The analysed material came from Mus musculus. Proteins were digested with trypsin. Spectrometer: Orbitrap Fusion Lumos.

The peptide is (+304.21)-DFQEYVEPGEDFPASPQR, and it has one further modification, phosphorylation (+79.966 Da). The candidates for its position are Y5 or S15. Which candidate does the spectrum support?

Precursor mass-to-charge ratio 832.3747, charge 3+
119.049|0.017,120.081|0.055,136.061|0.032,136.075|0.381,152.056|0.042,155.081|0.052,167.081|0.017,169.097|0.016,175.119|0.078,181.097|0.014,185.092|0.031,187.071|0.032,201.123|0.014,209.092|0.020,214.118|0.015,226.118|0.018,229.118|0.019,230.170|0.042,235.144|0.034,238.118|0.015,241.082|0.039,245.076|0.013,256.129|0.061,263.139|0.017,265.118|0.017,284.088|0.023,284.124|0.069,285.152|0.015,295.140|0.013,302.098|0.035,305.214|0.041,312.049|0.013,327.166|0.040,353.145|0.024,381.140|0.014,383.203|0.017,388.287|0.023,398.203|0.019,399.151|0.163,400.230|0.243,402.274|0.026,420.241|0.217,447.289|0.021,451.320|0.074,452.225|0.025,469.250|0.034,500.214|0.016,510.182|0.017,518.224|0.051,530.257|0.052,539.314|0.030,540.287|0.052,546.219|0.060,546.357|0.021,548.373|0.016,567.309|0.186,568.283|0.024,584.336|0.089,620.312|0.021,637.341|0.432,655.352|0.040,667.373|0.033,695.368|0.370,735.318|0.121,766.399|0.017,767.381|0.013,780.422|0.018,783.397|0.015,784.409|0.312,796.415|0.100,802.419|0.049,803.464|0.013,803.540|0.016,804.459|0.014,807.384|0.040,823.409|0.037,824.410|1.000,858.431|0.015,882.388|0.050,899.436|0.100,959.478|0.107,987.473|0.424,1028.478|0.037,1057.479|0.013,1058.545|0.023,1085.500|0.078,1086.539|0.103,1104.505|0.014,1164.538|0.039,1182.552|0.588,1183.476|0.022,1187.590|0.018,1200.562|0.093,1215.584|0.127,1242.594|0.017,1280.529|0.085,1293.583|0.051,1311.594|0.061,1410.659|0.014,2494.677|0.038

The modification is located at S15, i.e. (+304.21)-DFQEYVEPGEDFPAS(+79.97)PQR. Agreement with y6 at 735.318, b5 at 987.473 and b7 at 1215.584 is found for S15 but not for Y5.

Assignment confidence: 99%
Assigned peaks:
ion	m/z
Imm-F	120.081
Imm-Y	136.075
int(PG)	155.081
int(PA)	169.097
y1	175.119
int(GE)	187.071
int(VE-CO)	201.123
int(PQ)	226.118
int(VE)	229.118
int(YV-CO)	235.144
int(ED)	245.076
int(YV)	263.139
int(GED-H2O)	284.088
int(EPG)	284.124
int(GED)	302.098
intact tag	305.214
y3-NH3	383.203
int(PGED)	399.151
y3	400.230
b1	420.241
y4-H3PO4	469.250
a2	539.314
y5-H3PO4	540.287
int(PGEDF)	546.219
b2	567.309
y6-H3PO4	637.341
a3	667.373
b3	695.368
y6	735.318
y7-H3PO4	784.409
a4	796.415
b4-NH3	807.384
b4	824.410
y7	882.388
y8-H3PO4	899.436
a5	959.478
b5	987.473
y9-H3PO4	1028.478
a6	1058.545
y10-H3PO4	1085.500
b6	1086.539
y11-H3PO4	1182.552
y10	1183.476
a7	1187.590
b7	1215.584
y11	1280.529
y12-H3PO4	1311.594
y13-H3PO4	1410.659